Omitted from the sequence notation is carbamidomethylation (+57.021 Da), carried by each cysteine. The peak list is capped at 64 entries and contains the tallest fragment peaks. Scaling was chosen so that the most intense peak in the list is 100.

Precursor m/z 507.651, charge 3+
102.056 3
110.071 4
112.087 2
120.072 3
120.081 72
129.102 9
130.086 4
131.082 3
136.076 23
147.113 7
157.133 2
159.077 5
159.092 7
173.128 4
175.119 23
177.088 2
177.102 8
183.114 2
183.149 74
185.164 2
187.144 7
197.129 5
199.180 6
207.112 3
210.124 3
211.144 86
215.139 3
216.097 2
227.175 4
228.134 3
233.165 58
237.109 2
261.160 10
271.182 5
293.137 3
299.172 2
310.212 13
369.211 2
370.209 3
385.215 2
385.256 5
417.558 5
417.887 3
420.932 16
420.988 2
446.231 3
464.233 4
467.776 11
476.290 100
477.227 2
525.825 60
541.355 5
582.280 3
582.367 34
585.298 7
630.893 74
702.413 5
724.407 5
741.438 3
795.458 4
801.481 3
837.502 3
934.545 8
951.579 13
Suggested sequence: FIPLVPLAERPIR (secure)
Modifications: none
Elemental formula: C73H121N19O16
Share of listed intensity explained: 80%
Bond coverage: 8 of 12
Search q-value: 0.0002
Observed mass: 1519.931 Da
Order taken from the database: F1-I2, P6-L7, A8-E9, P11-I12
Assignments: 102.056 imm E, 112.087 imm R-NH3, 120.081 imm F, 175.119 y1, 183.149 IP-CO internal, 197.129 VP internal, 211.144 IP internal, 233.165 a2, 261.160 b2, 271.182 y4++, 310.212 PLV internal, 385.256 y3, 420.932 y11+++, 467.776 y8-NH3++, 476.290 y8++, 525.825 y9++, 541.355 y4, 582.367 y10++, 630.893 y11++, 724.407 y6-NH3, 741.438 y6, 837.502 y7-NH3, 934.545 y8-NH3, 951.579 y8

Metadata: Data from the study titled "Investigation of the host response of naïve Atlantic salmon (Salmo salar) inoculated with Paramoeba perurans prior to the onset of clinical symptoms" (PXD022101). The specimen is from Salmo salar. Serum diluted in Tris/SDS buffer, reduced with DTT, FASP clean-up, iodoacetamide alkylation, trypsin digestion, C18 StageTip desalting; 60 min C18 nanoLC gradient, Q Exactive data-dependent top-12 HCD, label-free. Recorded for this sample: material: blood serum. The proteins were cleaved with trypsin. MS2 spectra: HCD, acquired on Q Exactive.